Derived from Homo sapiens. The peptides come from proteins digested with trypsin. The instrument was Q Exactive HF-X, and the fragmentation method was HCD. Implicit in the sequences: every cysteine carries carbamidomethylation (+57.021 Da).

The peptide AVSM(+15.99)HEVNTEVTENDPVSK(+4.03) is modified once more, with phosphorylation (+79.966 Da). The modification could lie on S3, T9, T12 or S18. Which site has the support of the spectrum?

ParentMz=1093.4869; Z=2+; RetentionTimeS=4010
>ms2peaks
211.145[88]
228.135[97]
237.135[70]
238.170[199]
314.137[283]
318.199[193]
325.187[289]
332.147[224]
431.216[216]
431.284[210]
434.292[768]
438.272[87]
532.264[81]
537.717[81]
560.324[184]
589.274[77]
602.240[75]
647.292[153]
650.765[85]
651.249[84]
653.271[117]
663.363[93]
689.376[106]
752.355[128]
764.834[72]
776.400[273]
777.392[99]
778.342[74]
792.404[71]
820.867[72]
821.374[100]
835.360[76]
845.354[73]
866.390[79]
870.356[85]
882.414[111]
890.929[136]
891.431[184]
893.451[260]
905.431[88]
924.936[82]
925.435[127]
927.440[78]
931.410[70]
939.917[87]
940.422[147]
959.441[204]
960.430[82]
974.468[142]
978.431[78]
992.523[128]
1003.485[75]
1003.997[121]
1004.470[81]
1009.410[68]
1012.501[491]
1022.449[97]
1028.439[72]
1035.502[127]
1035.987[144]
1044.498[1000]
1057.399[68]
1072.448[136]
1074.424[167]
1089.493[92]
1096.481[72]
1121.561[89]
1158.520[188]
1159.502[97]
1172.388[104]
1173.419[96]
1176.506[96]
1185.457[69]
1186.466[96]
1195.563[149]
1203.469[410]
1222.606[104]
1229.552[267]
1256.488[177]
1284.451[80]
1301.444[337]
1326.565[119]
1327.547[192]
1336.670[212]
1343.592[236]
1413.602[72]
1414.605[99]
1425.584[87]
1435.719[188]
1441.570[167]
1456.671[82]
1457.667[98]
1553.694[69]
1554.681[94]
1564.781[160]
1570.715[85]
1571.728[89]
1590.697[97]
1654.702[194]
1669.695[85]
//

The location is S3: AVS(+79.97)M(+15.99)HEVNTEVTENDPVSK(+4.03). The evidence from y12 at 1336.670, y13 at 1435.719 and y14 at 1564.781 fits S3 and not T9. What is seen for y8 at 893.451, y12 at 1336.670 and y13 at 1435.719 fits S3 and does not fit T12. ion(s): y4 at 434.292, y8 at 893.451 and y12 at 1336.670 | fits: S3 | does not fit: S18.

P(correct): 0.99
What each peak is:
  238.170 y2
  431.216 int TEVT
  434.292 y4
  653.271 b6-H3PO4
  663.363 y6
  792.404 y7
  866.390 b8-H3PO4
  893.451 y8
  924.936 y16^2
  925.435 y16^2 13C
  959.441 y17-H3PO4^2
  992.523 y9
  1009.410 b18-H2O^2
  1044.498 precursor-H3PO4^2
  1096.481 b10-H3PO4
  1121.561 y10
  1222.606 y11
  1336.670 y12
  1435.719 y13
  1564.781 y14
  1654.702 b15-H3PO4